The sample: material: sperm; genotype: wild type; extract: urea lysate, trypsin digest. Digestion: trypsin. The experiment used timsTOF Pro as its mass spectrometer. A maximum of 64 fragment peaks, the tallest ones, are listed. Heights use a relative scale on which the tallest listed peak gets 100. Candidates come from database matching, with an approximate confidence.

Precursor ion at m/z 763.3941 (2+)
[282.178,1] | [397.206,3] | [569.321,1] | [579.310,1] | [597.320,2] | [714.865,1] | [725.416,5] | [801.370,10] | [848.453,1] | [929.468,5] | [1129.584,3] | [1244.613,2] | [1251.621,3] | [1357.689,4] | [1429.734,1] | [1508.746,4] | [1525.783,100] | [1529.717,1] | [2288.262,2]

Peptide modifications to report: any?
No, nothing to report.

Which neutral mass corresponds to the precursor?
1524.774 Da, from (m/z − 1.00728) × 2.

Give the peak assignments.
801.370 [y7+] | 929.468 [y8+ +K] | 1129.584 [y10+ +SL] | 1244.613 [y11+ +D] | 1357.689 [y12+ +L] | 714.865 [y13++ +A] | 282.178 [b3+ +PAL] | 397.206 [b4+ +D] | 597.320 [b6+ +SL] | 725.416 [b7+ +K] | 1251.621 [b12+] | 579.310 [b6-H2O+] | 1525.783 [prec+]

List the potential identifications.
PALDSLKPANEDQK
Match confidence: very strong, 99%
Other possibilities: -

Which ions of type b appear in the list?
b3, b4, b6, b7 and b12.